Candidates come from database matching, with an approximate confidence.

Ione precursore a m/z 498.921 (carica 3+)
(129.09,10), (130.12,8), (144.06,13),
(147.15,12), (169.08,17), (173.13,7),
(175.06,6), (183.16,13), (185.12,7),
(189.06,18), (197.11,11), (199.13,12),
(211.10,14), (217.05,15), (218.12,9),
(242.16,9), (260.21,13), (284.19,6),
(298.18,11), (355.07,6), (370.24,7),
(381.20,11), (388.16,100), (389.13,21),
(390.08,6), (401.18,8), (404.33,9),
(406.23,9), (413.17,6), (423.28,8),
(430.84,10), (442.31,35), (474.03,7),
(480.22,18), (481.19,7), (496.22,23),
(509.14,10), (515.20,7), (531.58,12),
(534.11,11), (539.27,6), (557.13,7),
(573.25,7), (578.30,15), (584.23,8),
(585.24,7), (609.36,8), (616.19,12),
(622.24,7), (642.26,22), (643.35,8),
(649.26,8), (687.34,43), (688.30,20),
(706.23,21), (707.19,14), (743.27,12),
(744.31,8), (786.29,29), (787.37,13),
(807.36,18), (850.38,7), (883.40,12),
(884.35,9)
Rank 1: DTVTTGLTGAM[+15.9949]NVAK
Reliability: high
Not ruled out: none close
Formula: C61H107N17O24S | Share of listed intensity explained: 17% | Neutral mass: 1493.741 Da
Fragment matches:
| m/z | ion |
|---|---|
| 129.09 | y1-H2O+ |
| 147.15 | y1+ |
| 189.06 | a2+ |
| 217.05 | b2+ |
| 218.12 | y2+ |
| 404.33 | y8++ |
| 413.17 | y4-H2O+ |
| 557.13 | b6-H2O+ |
| 578.30 | y5+ |
| 649.26 | y6+ |
| 706.23 | y7+ |
| 807.36 | y8+ |

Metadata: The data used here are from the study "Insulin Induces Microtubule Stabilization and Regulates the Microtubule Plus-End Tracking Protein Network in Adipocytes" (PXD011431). Species listed for the study: Rattus norvegicus and Mus musculus. Expect fragment mass errors of up to 0.5 m/z.